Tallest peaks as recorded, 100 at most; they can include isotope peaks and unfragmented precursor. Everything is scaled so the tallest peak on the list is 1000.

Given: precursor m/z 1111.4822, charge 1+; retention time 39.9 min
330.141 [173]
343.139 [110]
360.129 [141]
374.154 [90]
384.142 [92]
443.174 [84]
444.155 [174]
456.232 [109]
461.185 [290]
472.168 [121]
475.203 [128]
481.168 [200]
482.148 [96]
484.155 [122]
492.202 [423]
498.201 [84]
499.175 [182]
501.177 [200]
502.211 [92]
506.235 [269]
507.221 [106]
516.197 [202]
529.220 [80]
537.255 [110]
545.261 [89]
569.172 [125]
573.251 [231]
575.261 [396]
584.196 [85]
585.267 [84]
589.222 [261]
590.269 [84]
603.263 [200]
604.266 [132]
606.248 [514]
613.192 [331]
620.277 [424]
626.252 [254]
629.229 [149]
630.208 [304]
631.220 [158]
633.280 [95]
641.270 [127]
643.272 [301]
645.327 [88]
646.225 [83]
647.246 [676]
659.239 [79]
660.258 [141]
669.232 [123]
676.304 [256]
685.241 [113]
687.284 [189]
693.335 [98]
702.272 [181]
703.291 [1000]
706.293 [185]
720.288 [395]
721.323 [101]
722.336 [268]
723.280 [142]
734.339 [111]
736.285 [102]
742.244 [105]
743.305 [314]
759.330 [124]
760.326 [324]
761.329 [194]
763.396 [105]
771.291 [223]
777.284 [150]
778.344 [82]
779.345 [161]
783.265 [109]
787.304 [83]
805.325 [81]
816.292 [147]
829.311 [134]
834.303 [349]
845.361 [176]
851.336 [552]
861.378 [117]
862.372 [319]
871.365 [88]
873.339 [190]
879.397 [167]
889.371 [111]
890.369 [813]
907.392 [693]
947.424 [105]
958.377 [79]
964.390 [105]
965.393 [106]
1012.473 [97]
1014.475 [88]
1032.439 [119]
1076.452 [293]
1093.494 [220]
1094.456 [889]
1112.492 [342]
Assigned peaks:
492.20: y4
606.25: y5 +N
720.29: y6 +N
851.34: y7 +M
964.39: y8 +I
506.24: b4
620.28: b5 +N
721.32: b6 +T
778.34: b7 +G
907.39: b8 +E
589.22: y5-17
702.27: y6-18
834.30: y7-17
603.26: b5-17
760.33: b7-18
889.37: b8-18
890.37: b8-17
693.34: a6
879.40: a8
1094.46: parent-17
330.14: int. NNT
360.13: int. MNN
604.27: b5-17 isotope
761.33: b7-18 isotope
965.39: y8 isotope
Rank 1: FIMNNTGEW
Estimated confidence: high, 99%
Modified residues: none
Matched intensity: 37%
Cleavages seen: 8 of 8
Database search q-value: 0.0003
Source protein: Bcl-2-related protein A1 (BCL2A1, Q16548)
Species: Homo sapiens
Neutral mass: 1110.475 Da
Order not shown by the fragments: none

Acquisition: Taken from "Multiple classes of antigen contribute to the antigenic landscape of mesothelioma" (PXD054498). The sample material stems from Homo sapiens. Conditions of this sample: material: pleural effusion cells; clinical group: epithelioid malignant pleural mesothelioma; extract: HLA class I peptides (W6/32 immunoprecipitation). No digest: the peptides were measured without adding a protease. Acquisition was done on Bruker Daltonics timsTOF series.